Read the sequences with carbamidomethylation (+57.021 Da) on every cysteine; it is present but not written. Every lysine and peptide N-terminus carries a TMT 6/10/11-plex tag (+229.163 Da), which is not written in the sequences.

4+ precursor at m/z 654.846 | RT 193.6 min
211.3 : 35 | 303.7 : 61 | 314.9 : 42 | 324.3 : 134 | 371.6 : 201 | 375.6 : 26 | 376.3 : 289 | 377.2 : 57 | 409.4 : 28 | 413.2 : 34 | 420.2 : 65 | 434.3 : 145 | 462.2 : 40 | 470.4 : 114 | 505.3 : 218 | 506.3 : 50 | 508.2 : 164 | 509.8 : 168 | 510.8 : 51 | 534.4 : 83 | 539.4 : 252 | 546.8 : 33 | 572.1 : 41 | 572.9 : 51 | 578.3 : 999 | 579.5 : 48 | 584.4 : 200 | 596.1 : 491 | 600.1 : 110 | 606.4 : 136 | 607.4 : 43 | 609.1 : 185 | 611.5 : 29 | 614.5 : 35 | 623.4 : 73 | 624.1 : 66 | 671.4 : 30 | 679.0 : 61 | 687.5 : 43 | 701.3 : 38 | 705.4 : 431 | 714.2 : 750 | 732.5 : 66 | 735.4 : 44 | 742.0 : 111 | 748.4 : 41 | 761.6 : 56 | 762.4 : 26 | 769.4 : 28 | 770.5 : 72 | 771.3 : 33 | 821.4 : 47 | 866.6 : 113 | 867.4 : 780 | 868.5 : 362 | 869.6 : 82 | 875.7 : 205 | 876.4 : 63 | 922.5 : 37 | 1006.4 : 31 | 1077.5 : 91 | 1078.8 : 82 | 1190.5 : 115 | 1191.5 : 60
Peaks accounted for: 376.3 (y1 +K) | 505.3 (y2 +E) | 606.4 (y3 +T) | 303.7 (y3^2+) | 735.4 (y4 +E) | 509.8 (y7^2+ +PDA) | 609.1 (y9^2+ +PT) | 714.2 (y11^2+ +PL) | 770.5 (y12^2+ +L) | 875.7 (y14^2+ +PI) | 867.4 (b5) | 1077.5 (b7 +PI) | 539.4 (b7^2+) | 1190.5 (b8 +L) | 866.6 (y14-18^2+) | 769.4 (b5-98) | 462.2 (a2) | 377.2 (y1 isotope) | 506.3 (y2 isotope) | 607.4 (y3 isotope) | 868.5 (b5 isotope) | 1191.5 (b8 isotope)
Peptide call: MES(ph)PIPILPLPTPDAETEK
Reliability: high, 99%
Modifications: phosphorylation on S3
Share of listed intensity explained: 47%
Backbone bonds with an ion: 9 of 18
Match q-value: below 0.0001
Measured neutral mass: 2615.355 Da

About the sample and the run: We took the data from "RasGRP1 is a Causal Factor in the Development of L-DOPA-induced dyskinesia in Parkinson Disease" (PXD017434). The sample comes from Mus musculus. Experimental condition: material: striatum; treatment: L-DOPA; extract: phosphopeptide enrichment (Fe-NTA). The digesting enzyme was trypsin. Run on Orbitrap Fusion, fragmented with CID. The fragment scans are low resolution (about ±0.5 m/z).